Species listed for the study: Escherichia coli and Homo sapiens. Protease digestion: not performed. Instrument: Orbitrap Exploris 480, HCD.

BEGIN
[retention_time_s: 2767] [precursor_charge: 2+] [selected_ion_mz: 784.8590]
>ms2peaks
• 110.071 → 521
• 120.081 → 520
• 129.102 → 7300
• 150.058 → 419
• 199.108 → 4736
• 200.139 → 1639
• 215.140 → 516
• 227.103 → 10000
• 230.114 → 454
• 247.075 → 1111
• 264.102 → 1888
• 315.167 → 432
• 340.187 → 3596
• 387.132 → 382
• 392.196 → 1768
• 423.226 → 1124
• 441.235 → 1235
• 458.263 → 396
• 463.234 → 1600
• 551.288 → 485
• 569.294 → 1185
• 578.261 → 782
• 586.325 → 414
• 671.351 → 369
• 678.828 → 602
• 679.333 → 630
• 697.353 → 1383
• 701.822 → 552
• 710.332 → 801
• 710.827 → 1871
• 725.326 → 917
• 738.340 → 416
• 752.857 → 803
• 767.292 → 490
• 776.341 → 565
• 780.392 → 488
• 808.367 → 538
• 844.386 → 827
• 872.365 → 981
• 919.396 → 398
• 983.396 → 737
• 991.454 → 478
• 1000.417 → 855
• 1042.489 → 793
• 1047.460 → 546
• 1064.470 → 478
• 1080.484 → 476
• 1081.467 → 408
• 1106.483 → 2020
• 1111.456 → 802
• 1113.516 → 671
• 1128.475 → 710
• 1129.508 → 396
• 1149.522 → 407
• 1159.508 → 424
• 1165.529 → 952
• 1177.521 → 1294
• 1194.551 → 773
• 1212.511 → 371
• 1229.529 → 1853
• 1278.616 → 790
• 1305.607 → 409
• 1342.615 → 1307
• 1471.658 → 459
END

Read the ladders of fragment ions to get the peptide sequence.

With a charge of 2+, the precursor at m/z 784.8590 amounts to 1567.703 Da as a neutral molecule.

y series, read from the C-terminus, starting from water plus a proton (19.018):
y1 150.058: +131.040 = M
y2 264.102: +114.044 = N
y3 392.196: +128.094 = K
y4 463.234: +71.038 = A
y5 578.261: +115.027 = D
y6 725.326: +147.065 = F
y7 872.365: +147.039 = M(+15.99)
y8 1000.417: +128.052 = Q
y9 1128.475: +128.058 = Q
y10 1229.529: +101.054 = T
y11 1342.615: +113.086 = L/I
y12 1471.658: +129.043 = E
Difference between MH+ and the last y ion: 97.05 = P

b series (read from the N-terminus; start 1.007, a proton):
b2 227.103: +226.096 = maybe E + P; order not shown
b3 340.187: +113.084 = L/I
b4 441.235: +101.048 = T
b5 569.294: +128.059 = Q
b6 697.353: +128.059 = Q
b7 844.386: +147.033 = M(+15.99)
b8 991.454: +147.068 = F
b9 1106.483: +115.029 = D
b10 1177.521: +71.038 = A
b11 1305.607: +128.086 = K
Gap between the last b ion and the whole peptide (MH+, less water): 245.09 = maybe M + N; order not shown

Sequence matched: PELTQQM[Oxidation]FDAKNM (theoretical mass 1567.701 Da). Caveat: nothing in these steps tells L from I.

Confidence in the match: firm
Peak assignments: imm F (120.081), y_1 (150.058), a_2 (199.108), int AK (200.139), int LT (215.140), b_2 (227.103), int TQ (230.114), y_2-NH3 (247.075), y_2 (264.102), int DAK (315.167), b_3 (340.187), y_3 (392.196), b_4-H2O (423.226), b_4 (441.235), y_4 (463.234), b_5-H2O (551.288), b_5 (569.294), y_5 (578.261), b_6 (697.353), b_12-NH3^2 (701.822), b_12^2 (710.332), y_6 (725.326), precursor-CH4SO^2 (752.857), precursor-NH3^2 (776.341), b_7-CH4SO (780.392), y_7-CH4SO (808.367), b_7 (844.386), y_7 (872.365), y_8-NH3 (983.396), b_8 (991.454), y_8 (1000.417), b_9-CH4SO (1042.489), b_9 (1106.483), y_9-NH3 (1111.456), b_10-CH4SO (1113.516), y_9 (1128.475), a_10 (1149.522), b_10-H2O (1159.508), y_10-CH4SO (1165.529), b_10 (1177.521), y_10-NH3 (1212.511), y_10 (1229.529), y_11-CH4SO (1278.616), b_11 (1305.607), y_11 (1342.615), y_12 (1471.658)